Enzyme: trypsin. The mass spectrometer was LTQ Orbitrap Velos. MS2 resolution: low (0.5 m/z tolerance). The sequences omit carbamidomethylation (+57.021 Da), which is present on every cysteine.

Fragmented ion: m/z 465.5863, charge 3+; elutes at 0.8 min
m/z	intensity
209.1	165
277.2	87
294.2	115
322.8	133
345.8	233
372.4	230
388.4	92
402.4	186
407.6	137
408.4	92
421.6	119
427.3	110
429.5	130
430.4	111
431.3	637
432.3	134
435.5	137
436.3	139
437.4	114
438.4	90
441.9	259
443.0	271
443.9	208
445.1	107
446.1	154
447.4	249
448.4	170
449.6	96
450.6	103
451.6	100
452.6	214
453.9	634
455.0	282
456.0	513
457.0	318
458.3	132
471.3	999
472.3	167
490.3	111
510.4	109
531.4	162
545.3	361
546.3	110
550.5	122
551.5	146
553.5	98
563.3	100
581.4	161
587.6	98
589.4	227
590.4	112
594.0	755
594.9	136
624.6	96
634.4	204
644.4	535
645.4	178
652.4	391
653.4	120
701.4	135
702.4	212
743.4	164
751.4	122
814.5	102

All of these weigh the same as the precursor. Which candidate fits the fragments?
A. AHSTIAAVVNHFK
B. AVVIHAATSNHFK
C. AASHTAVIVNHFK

A fits best. Matched b and y ions: 19 for A, 8 for B and 8 for C.

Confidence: high, 99%
Peak identities:
m/z 294.2: y2
m/z 431.3: y3
m/z 545.3: y4
m/z 644.4: y5
m/z 743.4: y6
m/z 372.4: y6(2+)
m/z 814.5: y7
m/z 550.5: y10(2+)
m/z 594.0: y11(2+)
m/z 209.1: b2
m/z 510.4: b5
m/z 652.4: b7
m/z 751.4: b8
m/z 551.5: b11(2+)
m/z 277.2: y2-NH3
m/z 563.3: b6-H2O
m/z 634.4: b7-H2O
m/z 432.3: y3 M+1
m/z 546.3: y4 M+1
m/z 645.4: y5 M+1
m/z 653.4: b7 M+1